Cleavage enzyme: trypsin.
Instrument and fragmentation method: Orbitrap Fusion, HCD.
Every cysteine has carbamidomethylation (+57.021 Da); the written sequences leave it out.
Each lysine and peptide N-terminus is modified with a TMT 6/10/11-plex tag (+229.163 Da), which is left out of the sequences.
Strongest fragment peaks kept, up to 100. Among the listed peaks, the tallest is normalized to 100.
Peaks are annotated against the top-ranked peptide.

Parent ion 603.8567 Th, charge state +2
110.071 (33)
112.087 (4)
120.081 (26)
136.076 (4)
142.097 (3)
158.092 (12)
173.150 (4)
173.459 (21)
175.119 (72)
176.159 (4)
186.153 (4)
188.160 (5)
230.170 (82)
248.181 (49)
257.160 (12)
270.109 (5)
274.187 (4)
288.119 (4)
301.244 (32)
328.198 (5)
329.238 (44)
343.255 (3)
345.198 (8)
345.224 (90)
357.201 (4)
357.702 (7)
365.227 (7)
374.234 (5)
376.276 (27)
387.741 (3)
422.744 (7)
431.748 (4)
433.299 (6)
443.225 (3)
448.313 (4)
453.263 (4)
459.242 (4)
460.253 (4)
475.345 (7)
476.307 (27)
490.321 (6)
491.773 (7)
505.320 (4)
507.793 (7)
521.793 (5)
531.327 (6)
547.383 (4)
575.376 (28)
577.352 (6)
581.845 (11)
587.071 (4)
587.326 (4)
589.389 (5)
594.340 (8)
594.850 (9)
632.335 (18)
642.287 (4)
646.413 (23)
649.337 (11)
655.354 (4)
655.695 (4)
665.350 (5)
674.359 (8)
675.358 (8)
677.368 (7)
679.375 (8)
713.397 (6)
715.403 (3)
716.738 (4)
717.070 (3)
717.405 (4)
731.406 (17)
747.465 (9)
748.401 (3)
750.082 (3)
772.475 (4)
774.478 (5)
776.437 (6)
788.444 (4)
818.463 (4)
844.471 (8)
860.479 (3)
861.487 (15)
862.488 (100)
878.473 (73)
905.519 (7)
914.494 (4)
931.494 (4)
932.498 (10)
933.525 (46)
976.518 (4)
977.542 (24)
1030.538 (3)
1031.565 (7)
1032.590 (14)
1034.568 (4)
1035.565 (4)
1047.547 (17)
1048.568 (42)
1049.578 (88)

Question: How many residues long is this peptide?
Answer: 9 amino acid residues.

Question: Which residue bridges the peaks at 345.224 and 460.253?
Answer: Measured gap 115.029 versus residue mass 115.027: a match to aspartate (D).

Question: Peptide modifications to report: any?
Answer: The answer is no.

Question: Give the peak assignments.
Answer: Imm-R-NH3 = 112.087; Imm-F = 120.081; y1-NH3 = 158.092; y1 = 175.119; whole tag = 230.170; y2-NH3 = 257.160; internal ATD-H2O = 270.109; y2 = 274.187; internal ATD = 288.119; a1 = 301.244; y3-NH3 = 328.198; b1 = 329.238; y3 = 345.224; y7-H2O++ = 357.201; y4-NH3 = 443.225; a2 = 448.313; y4 = 460.253; b2 = 476.307; a3 = 547.383; b3 = 575.376; p-H2O++ = 594.850; y6 = 632.335; b4 = 646.413; y7-H2O = 713.397; y7 = 731.406; b5 = 747.465; b6-H2O = 844.471; b6 = 862.488; y8 = 878.473; b7 = 933.525; b8 = 1032.590

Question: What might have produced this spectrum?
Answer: VFVATDAVR
Confidence: 99%
Next best: none in contention

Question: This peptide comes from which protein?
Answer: GDP-fucose protein O-fucosyltransferase 2 (POFUT2, Q9Y2G5), residues 328 to 336.

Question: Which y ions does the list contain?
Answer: y1, y2, y3, y4, y6, y7 and y8.